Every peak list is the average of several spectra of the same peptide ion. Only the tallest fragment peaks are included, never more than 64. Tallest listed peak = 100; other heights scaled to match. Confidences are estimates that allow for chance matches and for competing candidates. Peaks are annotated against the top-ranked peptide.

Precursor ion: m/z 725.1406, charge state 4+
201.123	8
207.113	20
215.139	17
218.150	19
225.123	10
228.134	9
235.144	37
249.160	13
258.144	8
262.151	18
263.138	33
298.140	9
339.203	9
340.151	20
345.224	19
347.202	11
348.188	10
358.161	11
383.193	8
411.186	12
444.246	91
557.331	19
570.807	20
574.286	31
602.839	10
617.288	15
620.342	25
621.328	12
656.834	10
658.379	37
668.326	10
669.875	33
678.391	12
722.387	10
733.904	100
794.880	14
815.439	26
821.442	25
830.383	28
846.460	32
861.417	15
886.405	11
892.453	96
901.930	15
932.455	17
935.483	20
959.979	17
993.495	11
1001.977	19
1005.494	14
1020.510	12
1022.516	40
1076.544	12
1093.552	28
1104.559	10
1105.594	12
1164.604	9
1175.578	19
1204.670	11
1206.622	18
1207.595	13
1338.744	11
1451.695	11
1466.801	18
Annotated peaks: 733.904 b13^2 | 444.246 y4 | 1022.516 y9 | 658.379 y6 | 235.144 a2 | 263.138 b2 | 669.875 b12^2 | 846.460 b15^2 | 1093.552 y10 | 620.342 b11^2 | 821.442 y7 | 935.483 y8 | 570.807 b10^2 | 218.150 y2 | 557.331 y5 | 1466.801 b13 | 215.139 int TL | 1005.494 y9-17 | 1338.744 b12 | 298.140 int PEA | 339.203 int PQL | 228.134 int VQ | 201.123 y2-17
Top hit: YVVSKPLSHEVVQPQLASNYTLPEAK (prob. 99%)
PTMs: none; Theoretical neutral mass: 2896.5335 Da; Protein's organism: Escherichia coli; Order not shown by the fragments: Y1-V2, V3-E10, P14-Q15, P23-E24, A25-K26

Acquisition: organism=Escherichia coli. For these spectra the fragmentation method was HCD.